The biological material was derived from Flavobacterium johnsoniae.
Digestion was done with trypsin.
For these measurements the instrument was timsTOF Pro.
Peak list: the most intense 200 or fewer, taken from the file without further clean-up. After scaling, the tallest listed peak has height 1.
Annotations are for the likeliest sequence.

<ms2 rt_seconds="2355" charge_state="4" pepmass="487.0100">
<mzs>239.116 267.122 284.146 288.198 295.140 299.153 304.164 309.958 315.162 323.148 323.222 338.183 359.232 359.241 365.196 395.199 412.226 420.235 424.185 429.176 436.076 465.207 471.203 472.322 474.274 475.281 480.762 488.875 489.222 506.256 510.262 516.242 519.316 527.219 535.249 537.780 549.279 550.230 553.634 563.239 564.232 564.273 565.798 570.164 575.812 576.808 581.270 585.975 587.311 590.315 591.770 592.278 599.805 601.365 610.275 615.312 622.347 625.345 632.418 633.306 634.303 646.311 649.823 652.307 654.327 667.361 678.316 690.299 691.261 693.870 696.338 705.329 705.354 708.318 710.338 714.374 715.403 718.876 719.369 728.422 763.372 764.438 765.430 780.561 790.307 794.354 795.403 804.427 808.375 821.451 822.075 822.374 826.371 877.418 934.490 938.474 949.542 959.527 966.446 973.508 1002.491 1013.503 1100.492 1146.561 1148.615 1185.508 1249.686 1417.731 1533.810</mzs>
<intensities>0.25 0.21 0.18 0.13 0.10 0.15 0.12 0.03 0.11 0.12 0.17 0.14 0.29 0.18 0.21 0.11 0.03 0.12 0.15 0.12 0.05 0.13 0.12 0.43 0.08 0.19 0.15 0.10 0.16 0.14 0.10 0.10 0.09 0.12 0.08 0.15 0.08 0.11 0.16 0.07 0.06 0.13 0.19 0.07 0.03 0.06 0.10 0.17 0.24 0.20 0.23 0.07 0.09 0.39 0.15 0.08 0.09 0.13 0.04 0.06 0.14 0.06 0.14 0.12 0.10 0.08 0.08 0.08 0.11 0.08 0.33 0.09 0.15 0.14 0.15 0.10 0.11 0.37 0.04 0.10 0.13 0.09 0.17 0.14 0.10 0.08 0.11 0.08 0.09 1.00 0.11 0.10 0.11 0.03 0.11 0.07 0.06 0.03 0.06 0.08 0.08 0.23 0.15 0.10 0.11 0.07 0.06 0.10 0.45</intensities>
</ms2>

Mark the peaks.
ion	m/z
y(2)	288.198
y(3)	359.241
y(4)	472.322
y(5)	601.365
y(6)	764.438
y(7)	821.451
y(8)	949.542
y(8)++	475.281
y(10)++	575.812
y(11)	1249.686
y(11)++	625.345
b(5)	510.262
b(6)++	284.146
b(7)	696.338
b(8)	795.403
y(7)-NH3	804.427
y(13)-H2O	1417.731
b(6)-H2O	549.279
b(7)-H2O	678.316
int(THV)	338.183

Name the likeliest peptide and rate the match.
  TATHVGEVSNKGYEIALR | high